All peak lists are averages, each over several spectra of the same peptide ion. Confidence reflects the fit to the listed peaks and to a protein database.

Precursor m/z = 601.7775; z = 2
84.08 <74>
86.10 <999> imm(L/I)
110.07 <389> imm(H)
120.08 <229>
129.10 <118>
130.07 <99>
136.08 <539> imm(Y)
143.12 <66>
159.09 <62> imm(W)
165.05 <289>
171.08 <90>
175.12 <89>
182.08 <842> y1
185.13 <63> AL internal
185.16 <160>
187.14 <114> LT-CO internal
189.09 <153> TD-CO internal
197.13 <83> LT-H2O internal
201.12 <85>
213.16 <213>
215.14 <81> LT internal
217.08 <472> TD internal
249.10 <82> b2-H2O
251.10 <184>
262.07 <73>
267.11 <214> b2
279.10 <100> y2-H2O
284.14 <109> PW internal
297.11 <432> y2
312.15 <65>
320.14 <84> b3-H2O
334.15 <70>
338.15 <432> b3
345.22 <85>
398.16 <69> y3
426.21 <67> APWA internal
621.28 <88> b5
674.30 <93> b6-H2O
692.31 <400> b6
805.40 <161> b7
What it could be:
1) EHAPWALTDY (0.99)
Elemental formula: C56H75N13O17
Protein: 3-isopropylmalate dehydratase small subunit (leuD, P30126)
Organism: Escherichia coli

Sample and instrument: In terms of species, the sample is from Escherichia coli. These are HCD spectra.